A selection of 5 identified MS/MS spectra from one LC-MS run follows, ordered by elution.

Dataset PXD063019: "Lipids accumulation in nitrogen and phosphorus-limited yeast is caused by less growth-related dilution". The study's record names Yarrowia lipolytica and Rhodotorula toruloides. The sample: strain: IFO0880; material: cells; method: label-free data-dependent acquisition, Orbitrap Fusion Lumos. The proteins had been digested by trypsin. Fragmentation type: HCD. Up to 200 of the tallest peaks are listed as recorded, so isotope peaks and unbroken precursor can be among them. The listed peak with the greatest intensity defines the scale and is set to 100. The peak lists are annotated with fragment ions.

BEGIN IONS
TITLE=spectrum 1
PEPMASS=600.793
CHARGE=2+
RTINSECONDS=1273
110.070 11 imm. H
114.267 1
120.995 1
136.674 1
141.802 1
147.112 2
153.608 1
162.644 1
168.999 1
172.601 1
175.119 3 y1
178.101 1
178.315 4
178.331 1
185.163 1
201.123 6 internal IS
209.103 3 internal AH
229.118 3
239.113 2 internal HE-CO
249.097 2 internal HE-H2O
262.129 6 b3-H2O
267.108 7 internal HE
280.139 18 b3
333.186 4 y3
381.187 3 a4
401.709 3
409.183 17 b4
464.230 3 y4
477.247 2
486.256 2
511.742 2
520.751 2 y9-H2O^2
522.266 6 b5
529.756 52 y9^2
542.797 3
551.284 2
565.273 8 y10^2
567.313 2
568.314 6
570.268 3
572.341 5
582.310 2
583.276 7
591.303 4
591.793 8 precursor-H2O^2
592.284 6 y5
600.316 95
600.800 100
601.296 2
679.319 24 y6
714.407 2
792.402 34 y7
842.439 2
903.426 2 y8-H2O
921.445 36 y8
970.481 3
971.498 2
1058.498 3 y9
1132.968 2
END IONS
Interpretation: AAHEISQMTGR
Estimated confidence: 0.99
Bonds covered: 9 of 10 | Order not shown by the fragments: T9-G10

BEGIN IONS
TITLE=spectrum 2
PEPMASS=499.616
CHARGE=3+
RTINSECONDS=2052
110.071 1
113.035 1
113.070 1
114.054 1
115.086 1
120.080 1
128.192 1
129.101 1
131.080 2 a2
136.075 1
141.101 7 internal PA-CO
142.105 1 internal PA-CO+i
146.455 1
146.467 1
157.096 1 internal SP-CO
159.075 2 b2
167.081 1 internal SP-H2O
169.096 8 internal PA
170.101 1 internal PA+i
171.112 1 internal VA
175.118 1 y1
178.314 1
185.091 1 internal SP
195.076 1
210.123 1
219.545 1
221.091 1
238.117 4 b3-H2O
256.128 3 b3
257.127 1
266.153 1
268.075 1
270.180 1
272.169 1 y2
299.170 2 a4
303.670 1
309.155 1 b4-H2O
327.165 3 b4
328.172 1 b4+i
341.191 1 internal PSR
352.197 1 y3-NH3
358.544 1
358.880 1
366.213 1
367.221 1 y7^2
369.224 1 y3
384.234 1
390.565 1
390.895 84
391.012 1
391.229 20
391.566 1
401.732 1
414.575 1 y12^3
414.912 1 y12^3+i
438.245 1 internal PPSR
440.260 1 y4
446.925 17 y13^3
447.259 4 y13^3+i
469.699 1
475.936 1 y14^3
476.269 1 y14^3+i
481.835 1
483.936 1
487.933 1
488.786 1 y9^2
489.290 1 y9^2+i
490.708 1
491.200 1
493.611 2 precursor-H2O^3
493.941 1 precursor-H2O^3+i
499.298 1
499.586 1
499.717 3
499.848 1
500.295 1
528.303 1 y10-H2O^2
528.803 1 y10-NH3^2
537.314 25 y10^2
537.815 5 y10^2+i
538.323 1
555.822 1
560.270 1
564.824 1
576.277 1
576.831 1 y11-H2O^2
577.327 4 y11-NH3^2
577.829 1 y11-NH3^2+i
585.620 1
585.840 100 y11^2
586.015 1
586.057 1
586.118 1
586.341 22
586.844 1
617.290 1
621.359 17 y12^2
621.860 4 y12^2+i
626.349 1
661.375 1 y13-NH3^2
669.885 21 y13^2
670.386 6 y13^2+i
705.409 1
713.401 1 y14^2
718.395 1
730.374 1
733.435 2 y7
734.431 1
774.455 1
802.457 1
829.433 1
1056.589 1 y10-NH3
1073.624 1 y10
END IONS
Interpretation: ASPAPPSRPPVAPPR
Estimated confidence: 0.90
Bonds covered: 11 of 14 | Protein match: RHTO0S09e07580g1_1 (RHTO0S_09e07580g, A0A061BCJ1) | Protein's organism: Rhodotorula toruloides | Order not shown by the fragments: S7-R8, P9-V11

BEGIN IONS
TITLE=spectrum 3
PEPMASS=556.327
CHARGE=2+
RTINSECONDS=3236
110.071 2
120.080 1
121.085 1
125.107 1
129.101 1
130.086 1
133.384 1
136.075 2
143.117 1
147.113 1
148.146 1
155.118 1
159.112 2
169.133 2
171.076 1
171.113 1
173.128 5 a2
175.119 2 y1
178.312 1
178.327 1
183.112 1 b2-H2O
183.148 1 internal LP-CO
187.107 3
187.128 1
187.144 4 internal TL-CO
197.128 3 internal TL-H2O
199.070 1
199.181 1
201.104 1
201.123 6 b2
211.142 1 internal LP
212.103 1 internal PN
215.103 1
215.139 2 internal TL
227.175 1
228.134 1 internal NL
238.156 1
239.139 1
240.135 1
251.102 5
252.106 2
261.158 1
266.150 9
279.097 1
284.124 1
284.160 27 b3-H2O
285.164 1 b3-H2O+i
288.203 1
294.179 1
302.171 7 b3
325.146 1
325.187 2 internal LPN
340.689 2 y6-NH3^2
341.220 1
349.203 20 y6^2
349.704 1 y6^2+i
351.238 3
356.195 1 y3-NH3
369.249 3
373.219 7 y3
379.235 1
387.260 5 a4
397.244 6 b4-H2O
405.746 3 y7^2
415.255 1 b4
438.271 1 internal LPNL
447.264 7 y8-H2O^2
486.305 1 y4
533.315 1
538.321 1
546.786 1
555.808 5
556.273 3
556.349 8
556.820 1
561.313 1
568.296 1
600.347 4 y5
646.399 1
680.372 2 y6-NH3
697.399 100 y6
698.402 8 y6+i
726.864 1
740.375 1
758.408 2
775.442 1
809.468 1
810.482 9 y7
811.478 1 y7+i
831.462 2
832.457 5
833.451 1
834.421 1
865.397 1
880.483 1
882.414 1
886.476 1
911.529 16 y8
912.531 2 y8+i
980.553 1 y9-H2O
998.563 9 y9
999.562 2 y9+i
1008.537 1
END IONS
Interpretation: LSTLPNLPTR
Estimated confidence: 0.99
Bonds covered: 8 of 9 | Order not shown by the fragments: P8-T9

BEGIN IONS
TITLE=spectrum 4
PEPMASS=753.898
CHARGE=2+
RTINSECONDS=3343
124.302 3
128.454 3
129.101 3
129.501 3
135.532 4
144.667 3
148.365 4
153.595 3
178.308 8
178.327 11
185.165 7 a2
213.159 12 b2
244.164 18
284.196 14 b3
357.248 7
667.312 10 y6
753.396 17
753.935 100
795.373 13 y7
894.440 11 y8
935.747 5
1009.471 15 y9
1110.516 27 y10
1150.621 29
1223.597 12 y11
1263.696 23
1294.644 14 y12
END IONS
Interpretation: VLALTDVQYANSGR
Estimated confidence: 0.99
Bonds covered: 7 of 13 | Protein match: Phosphatidylethanolamine-binding protein PEBP (FGENESH: predicted gene_1.757, A0A0K3CCK4) | Protein's organism: Rhodotorula toruloides | Order not shown by the fragments: V1-L2, Y9-R14

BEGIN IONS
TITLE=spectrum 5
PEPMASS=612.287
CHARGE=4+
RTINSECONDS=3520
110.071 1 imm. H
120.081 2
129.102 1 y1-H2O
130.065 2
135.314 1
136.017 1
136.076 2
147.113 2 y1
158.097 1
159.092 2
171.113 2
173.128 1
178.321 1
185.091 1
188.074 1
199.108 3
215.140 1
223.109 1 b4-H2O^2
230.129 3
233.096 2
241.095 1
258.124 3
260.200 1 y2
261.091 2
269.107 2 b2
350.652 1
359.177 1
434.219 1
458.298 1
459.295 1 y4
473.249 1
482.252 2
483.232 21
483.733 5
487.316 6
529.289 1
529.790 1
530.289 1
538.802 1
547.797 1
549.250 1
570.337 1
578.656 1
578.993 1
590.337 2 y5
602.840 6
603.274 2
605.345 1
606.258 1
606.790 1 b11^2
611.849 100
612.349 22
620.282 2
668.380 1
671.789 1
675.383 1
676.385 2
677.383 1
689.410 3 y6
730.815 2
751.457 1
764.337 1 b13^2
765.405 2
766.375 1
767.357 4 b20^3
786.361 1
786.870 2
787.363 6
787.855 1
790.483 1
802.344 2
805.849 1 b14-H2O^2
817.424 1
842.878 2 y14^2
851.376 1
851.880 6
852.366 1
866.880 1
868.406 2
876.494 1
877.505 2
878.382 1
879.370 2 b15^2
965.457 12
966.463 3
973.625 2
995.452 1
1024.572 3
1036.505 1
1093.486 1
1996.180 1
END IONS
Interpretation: MHPPLADHQQGSC[Nethylmaleimide]TEVMQALK
Estimated confidence: 0.90
Bonds covered: 9 of 20 | Order not shown by the fragments: M1-H2, P3-D7, H8-G11, S12-C13, T14-E15, Q18-A19